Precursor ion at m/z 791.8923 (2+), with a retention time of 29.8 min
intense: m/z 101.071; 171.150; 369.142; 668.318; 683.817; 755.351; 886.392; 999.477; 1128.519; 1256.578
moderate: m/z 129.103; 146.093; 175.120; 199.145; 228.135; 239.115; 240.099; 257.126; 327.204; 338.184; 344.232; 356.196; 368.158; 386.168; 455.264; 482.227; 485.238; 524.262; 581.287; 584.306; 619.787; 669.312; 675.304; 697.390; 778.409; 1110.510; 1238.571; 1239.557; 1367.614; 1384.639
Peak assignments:
- 101.071: imm(Q)
- 171.150: a2
- 175.120: y1
- 199.145: b2
- 228.135: internal VQ
- 257.126: internal QQ
- 327.204: b3
- 338.184: y2
- 356.196: internal VQQ
- 368.158: internal QQE-H2O
- 386.168: internal QQE
- 455.264: b4
- 485.238: internal VQQE
- 524.262: y3
- 581.287: y4
- 584.306: b5
- 619.787: y10-H2O 2+
- 668.318: y5
- 683.817: y11-H2O 2+
- 697.390: b6
- 755.351: y6
- 886.392: y7
- 999.477: y8
- 1110.510: y9-H2O
- 1128.519: y9
- 1238.571: y10-H2O
- 1239.557: y10-NH3
- 1256.578: y10
- 1367.614: y11-NH3
- 1384.639: y11
Best match: VVQQELMSSGWYR [almost certain, 99%]
Elemental formula: C70H107N19O21S
Calculated mass: 1581.7610 Da
Error: +5.7 ppm
Share of listed intensity explained: 88%
From protein: GMP synthase [glutamine-hydrolyzing] (guaA, Q72D86)

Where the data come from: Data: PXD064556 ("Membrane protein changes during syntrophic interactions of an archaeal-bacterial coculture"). Species in the dataset: Nitratidesulfovibrio vulgaris str. Hildenborough and Methanococcus maripaludis S2. Sample conditions: material: whole cells; medium: CCMA medium, anaerobic, 37 °C; time: stationary phase. The proteins had been digested by trypsin. The instrument was Orbitrap Exploris 480, and the fragmentation method was HCD.